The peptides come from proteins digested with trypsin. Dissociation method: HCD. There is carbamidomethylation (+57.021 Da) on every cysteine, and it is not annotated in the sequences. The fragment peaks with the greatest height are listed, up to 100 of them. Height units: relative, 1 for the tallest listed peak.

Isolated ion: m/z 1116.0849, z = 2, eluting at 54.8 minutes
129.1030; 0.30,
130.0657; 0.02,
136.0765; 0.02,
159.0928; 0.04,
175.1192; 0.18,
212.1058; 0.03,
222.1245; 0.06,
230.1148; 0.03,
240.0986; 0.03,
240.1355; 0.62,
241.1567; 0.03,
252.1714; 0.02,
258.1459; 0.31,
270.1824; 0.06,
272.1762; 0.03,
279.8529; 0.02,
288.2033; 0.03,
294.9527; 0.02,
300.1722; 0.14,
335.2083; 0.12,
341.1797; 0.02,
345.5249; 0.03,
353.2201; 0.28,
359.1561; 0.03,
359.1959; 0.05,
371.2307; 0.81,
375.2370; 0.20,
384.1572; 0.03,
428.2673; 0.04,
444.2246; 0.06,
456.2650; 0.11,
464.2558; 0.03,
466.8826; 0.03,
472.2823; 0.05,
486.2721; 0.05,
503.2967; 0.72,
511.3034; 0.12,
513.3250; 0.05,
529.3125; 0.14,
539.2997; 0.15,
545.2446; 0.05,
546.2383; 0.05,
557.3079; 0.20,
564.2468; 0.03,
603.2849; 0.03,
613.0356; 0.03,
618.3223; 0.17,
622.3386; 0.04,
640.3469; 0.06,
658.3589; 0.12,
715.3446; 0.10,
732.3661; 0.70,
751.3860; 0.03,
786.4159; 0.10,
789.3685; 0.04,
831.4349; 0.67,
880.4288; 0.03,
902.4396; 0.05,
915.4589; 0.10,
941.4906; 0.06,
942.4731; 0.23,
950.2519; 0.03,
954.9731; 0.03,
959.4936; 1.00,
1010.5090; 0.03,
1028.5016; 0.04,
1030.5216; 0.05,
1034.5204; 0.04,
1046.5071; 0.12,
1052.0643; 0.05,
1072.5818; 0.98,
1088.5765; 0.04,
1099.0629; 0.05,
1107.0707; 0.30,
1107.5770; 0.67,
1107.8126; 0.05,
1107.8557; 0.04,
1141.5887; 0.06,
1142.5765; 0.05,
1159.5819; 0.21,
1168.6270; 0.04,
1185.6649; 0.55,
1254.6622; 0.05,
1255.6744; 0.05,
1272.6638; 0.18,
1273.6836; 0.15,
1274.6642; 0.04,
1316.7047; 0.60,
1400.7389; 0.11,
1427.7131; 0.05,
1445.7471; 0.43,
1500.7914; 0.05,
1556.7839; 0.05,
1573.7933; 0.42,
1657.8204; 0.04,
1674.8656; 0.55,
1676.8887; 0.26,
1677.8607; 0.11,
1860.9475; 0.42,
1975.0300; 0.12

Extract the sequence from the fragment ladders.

The precursor's neutral mass is 2230.155 Da, given m/z 1116.0849 and charge 2+.

y ladder (C-terminus first), start = water + proton (19.018):
y1 175.1192: +156.1014 = R
y2 288.2033: +113.0841 = L/I
y3 375.2370: +87.0337 = S
y4 503.2967: +128.0597 = Q
y5 618.3223: +115.0256 = D
y6 732.3661: +114.0438 = N
y7 831.4349: +99.0688 = V
y8 959.4936: +128.0587 = Q
y9 1072.5818: +113.0882 = L/I
y10 1185.6649: +113.0831 = L/I
y11 1316.7047: +131.0398 = M
y12 1445.7471: +129.0424 = E
y13 1573.7933: +128.0462 = Q
Intact peptide (MH+) less the final y ion: 657.37 = a gap, not read here

Reading the b ions from the N-terminus, with a proton (1.007) as the start:
b2 258.1459: +257.1386 = a gap that may be E + K, or R + T (this step gives no order)
b3 371.2307: +113.0848 = L/I
b4 557.3079: +186.0772 = W
b5 658.3589: +101.0510 = T
b6 786.4159: +128.0570 = Q
b7 915.4589: +129.0430 = E
b8 1046.5071: +131.0482 = M
b9 1159.5819: +113.0748 = L/I
b10 1272.6638: +113.0819 = L/I
b11 1400.7389: +128.0751 = Q

So far the sequence reads [257.1386]LWTQEMLLQVNDQSLR, with masses in place of the unread parts. Mass does not tell L from I, so L stands for either.

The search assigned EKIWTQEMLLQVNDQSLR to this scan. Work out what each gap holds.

257.1386: EK, 257.138 by calculation
The whole peptide comes to 2230.142 Da, against 2230.155 measured.

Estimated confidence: very high
Annotated peaks:
y1	175.1192
y2	288.2033
y3	375.2370
y4	503.2967
y5	618.3223
y6	732.3661
y7	831.4349
y8	959.4936
y9	1072.5818
y10	1185.6649
y11	1316.7047
y12	1445.7471
y13	1573.7933
y14	1674.8656
y15	1860.9475
b2	258.1459
b3	371.2307
b4	557.3079
b5	658.3589
b6	786.4159
b7	915.4589
b8	1046.5071
b9	1159.5819
b10	1272.6638
b11	1400.7389
y4-NH3	486.2721
y6-NH3	715.3446
y8-H2O	941.4906
y8-NH3	942.4731
y10-NH3	1168.6270
y13-NH3	1556.7839
y14-NH3	1657.8204
b2-H2O	240.1355
b3-H2O	353.2201
b4-H2O	539.2997
b5-H2O	640.3469
b8-H2O	1028.5016
b9-H2O	1141.5887
b10-H2O	1254.6622
a4	529.3125
prec-H2O 2+	1107.0707
prec-NH3 2+	1107.5770
int. TQ-H2O	212.1058
int. TQ	230.1148
int. IW-CO	272.1762
int. IW	300.1722
int. TQE	359.1561
int. KIW	428.2673
immonium W	159.0928
b10-H2O isotope	1255.6744